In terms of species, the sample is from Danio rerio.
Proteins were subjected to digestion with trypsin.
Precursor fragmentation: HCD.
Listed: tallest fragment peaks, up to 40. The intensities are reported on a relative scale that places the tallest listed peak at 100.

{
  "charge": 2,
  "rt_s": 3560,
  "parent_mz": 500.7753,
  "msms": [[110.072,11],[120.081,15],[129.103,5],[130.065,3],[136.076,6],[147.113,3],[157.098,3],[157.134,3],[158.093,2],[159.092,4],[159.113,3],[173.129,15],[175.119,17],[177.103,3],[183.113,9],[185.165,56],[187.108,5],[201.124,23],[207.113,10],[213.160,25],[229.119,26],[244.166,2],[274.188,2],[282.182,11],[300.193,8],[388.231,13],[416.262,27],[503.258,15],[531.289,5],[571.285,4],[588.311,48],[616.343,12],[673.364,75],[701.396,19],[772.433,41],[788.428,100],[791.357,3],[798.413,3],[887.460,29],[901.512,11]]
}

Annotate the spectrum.
y6 673.364
y7 772.433
y8 887.460
b2 229.119
a2 201.124
y1 175.119
y4 503.258
y3 388.231
y5 616.343
a3 300.193
y1-NH3 158.093
y2 274.188

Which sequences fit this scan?
1. LDVGLDNVR (prob. 99%)
Apparently also in the isolation window: VLSIGDGIAR, 2+, precursor 500.79. Ions: b2 213.160, y4 416.262, y5 531.289, y6 588.311, y7 701.396, y8 788.428, y9 901.512